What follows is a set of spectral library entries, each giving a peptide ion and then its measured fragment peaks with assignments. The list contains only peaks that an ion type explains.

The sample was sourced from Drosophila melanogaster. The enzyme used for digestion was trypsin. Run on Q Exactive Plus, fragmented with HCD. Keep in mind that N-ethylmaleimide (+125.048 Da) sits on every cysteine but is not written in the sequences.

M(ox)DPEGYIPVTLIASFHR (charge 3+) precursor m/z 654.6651
136.076[30] imm(Y);157.134[23] IA-CO internal;169.134[16] PV-CO internal;175.119[26] y1;185.128[11] IA internal;187.144[11] TL-CO internal;197.129[13] PV internal;199.072[19] b2-CH4SO
215.139[11] TL internal;227.103[17] PE internal;263.070[33] b2;280.166[18] PVT-H2O internal;284.124[13] PEG internal;298.176[14] PVT internal;447.188[32] PEGY internal;546.279[35] y4
560.273[22] PEGYI internal;570.830[33] y10^2;617.315[72] y5;709.250[18] b6;730.399[52] y6;758.335[13] b7-CH4SO;822.334[37] b7;843.483[25] y7
944.531[38] y8;1140.653[100] y10
Est. probability: 99%

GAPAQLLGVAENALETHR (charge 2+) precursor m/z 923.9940
175.119[23] y1;297.156[55] b4;410.240[22] PAQL internal;413.226[14] y3;538.299[23] b6;651.381[15] b7;840.435[14] y7;859.963[41] y16^2
969.475[16] y8;1040.512[67] y9;1139.581[22] y10;1196.602[100] y11;1309.688[60] y12;1422.771[26] y13
Est. probability: 99%